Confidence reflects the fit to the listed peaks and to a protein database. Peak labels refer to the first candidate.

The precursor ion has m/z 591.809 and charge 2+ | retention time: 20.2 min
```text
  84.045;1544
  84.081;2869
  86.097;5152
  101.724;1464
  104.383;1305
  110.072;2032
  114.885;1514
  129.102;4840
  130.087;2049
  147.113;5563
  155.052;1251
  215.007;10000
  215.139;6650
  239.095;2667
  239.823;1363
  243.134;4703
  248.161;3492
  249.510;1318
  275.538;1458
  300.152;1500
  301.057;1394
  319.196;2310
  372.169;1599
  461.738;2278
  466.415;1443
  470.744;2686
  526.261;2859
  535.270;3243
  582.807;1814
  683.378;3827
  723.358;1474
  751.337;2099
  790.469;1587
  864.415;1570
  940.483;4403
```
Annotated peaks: [(147.113, "y(1) +K"), (248.161, "y(2) +T"), (319.196, "y(3) +A"), (683.378, "y(6) +HNI"), (940.483, "y(8) +EQ"), (470.744, "y(8)++"), (535.270, "y(9)++ +E"), (243.134, "b(2) +LE"), (372.169, "b(3) +E"), (751.337, "b(6) +QHN"), (864.415, "b(7) +I"), (129.102, "y(1)-H2O"), (130.087, "y(1)-NH3"), (461.738, "y(8)-H2O++"), (526.261, "y(9)-H2O++"), (215.139, "a(2)"), (582.807, "p-H2O++"), (84.045, "E-H2O immonium"), (84.081, "K-NH3 immonium"), (86.097, "L/I immonium"), (110.072, "H immonium")]
Candidate peptides:
* LEEQHNIATK 0.99
Matched intensity: 69%
Bonds covered: 8 of 9
Taxon: Saccharomyces cerevisiae
Neutral mass: 1181.603 Da

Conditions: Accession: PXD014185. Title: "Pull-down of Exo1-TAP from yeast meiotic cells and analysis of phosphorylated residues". Biological source: Saccharomyces cerevisiae. Conditions of this sample: strain: VBD2070; material: meiotic cells; genotype: ndt80 deletion, Exo1-TAP, inducible CDC5; treatment: CDC5 induction; time: 8 h 15 min in meiosis (1 h 15 min after CDC5 induction); medium: sporulation medium; extract: Exo1-TAP pull-down, excised gel band. Proteins were cut into peptides with trypsin. The mass spectrometer used was Q Exactive HF-X, with HCD as the fragmentation method.